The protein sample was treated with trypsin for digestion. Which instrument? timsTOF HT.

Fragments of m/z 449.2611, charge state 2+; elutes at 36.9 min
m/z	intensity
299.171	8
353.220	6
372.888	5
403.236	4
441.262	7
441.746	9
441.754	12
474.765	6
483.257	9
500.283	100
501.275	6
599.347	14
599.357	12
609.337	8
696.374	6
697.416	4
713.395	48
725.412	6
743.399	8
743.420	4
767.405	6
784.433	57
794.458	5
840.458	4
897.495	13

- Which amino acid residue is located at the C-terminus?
  R = arginine.

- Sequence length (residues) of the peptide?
  It contains 8 residues.

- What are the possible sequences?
  IANVPVER - 99%

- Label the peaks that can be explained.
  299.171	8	b3
353.220	6	n/a
372.888	5	n/a
403.236	4	n/a
441.262	7	n/a
441.746	9	n/a
441.754	12	n/a
474.765	6	n/a
483.257	9	y4-NH3
500.283	100	y4
501.275	6	n/a
599.347	14	y5
599.357	12	n/a
609.337	8	n/a
696.374	6	y6-NH3
697.416	4	n/a
713.395	48	y6
725.412	6	n/a
743.399	8	n/a
743.420	4	n/a
767.405	6	y7-NH3
784.433	57	y7
794.458	5	n/a
840.458	4	n/a
897.495	13	n/a

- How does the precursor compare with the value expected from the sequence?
  Expected m/z 449.2613; deviation -0.4 ppm.